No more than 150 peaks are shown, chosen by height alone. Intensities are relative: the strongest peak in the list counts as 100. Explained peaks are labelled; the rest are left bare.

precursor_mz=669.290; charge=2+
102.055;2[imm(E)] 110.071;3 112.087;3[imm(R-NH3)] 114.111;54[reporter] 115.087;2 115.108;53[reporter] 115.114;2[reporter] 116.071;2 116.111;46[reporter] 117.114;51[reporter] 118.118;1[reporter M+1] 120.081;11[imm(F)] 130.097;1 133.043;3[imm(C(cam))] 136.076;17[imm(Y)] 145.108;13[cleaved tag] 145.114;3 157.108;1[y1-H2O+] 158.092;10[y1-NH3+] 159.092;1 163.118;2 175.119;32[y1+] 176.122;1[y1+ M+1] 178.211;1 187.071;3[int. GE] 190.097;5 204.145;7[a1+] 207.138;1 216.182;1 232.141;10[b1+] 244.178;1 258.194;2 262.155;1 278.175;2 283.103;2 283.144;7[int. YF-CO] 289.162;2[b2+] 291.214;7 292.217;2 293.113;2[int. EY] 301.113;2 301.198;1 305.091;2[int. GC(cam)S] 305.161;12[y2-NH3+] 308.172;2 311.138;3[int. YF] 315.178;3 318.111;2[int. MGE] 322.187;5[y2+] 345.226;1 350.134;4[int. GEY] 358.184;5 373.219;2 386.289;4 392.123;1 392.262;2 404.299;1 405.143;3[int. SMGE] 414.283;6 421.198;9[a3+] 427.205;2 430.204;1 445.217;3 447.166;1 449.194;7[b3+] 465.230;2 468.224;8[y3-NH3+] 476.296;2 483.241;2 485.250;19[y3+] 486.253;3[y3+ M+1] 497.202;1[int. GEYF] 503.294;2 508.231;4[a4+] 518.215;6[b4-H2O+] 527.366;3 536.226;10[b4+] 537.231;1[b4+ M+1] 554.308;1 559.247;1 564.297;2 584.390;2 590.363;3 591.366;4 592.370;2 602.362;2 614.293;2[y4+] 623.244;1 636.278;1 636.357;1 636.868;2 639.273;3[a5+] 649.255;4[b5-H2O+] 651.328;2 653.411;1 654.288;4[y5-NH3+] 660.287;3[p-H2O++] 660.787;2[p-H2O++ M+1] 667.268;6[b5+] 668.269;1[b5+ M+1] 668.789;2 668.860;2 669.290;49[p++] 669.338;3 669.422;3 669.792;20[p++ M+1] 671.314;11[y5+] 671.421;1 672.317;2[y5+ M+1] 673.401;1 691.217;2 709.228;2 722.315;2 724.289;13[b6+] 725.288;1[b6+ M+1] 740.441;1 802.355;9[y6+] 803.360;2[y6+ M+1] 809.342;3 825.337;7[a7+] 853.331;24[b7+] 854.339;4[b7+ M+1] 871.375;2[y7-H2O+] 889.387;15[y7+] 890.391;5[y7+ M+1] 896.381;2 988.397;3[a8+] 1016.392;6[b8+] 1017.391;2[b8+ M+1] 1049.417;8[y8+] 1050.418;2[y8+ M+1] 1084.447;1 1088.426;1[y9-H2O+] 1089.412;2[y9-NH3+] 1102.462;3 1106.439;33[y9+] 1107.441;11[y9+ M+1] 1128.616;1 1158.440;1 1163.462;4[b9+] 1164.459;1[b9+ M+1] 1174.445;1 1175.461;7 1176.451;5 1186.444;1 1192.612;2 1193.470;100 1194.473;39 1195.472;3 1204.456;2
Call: (itraq4)-SGC(cam)SMGEYFR (confidence 99%)
PTMs: an iTRAQ 4-plex tag on the N-terminus and carbamidomethylation on C3 | Chemical formula: C53[13C]3H84N15[15N]O18S2 | Calculated monoisotopic mass: 1336.5662 Da | Explained intensity: 69% | Backbone bonds with an ion: 9 of 9 | Protein's organism: Mus musculus | Measured neutral mass: 1336.565 Da | Residues the ladder does not order: none

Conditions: Sample organism: Mus musculus. Sample details: material: sperm; itraq mix: Cmtm4 knockout and wild type. enzyme=trypsin. Data were collected on Q Exactive.